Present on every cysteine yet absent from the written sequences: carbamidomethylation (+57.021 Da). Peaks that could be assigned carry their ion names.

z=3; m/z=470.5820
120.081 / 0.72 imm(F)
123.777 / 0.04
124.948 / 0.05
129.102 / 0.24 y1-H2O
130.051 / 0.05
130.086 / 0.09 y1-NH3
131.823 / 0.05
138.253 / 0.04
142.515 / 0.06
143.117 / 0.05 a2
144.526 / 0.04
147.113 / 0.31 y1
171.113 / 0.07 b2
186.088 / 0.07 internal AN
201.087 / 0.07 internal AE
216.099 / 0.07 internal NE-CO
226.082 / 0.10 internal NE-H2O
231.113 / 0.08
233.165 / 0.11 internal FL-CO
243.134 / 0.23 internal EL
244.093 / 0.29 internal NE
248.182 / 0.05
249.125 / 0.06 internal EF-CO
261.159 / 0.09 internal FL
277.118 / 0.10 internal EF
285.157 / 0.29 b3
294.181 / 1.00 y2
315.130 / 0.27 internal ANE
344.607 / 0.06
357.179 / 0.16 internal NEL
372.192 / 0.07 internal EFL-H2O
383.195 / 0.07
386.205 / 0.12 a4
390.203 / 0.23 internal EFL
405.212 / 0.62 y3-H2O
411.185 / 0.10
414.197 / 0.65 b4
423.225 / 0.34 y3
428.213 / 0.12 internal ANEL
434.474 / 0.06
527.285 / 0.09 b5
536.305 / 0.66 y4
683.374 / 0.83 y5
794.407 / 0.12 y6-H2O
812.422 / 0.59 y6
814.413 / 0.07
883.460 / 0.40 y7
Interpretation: VANELAEFLEFK
Reliability: high
Theoretical neutral mass: 1408.7238 Da
Mass error: +0.2 ppm
Intensity explained: 92%
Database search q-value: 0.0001
Order taken from the database: V1-A2

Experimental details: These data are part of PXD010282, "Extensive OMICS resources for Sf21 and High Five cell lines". Species listed for the study: Spodoptera frugiperda and Trichoplusia ni. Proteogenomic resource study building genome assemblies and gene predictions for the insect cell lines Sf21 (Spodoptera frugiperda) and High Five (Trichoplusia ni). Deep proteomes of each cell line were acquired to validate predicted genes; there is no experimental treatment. Sample conditions: strain: High Five; material: cells; extract: tryptic peptides, high pH reversed-phase prefractionated; method: MaxQuant Andromeda peak list, HCD FTMS. Protein cleavage by trypsin. Where isotope peaks gave a fragment's charge, it was converted to its singly charged m/z.